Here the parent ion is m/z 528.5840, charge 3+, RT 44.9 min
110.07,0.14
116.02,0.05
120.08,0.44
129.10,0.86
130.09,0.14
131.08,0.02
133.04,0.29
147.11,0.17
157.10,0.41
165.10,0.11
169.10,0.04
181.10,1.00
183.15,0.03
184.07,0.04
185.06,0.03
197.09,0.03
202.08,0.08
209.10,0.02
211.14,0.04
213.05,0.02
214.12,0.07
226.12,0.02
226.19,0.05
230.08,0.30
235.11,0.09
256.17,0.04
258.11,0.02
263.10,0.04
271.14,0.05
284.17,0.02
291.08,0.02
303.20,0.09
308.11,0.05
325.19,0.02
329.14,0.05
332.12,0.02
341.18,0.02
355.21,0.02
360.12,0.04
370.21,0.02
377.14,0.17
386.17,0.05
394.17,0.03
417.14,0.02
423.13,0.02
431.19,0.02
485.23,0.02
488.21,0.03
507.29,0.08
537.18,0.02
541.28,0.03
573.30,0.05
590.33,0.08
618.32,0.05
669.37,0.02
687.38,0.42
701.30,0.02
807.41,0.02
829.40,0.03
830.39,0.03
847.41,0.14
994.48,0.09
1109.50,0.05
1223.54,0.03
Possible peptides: no reliable match

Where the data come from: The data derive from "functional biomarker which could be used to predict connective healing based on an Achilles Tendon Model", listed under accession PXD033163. Sample source (organism): Homo sapiens. The sample: material: Achilles tendon biopsy; clinical group: acute Achilles tendon rupture; method: C18 nanoLC, Q Exactive HF, data-dependent HCD. The sample was digested using trypsin. The fragmentation method was HCD.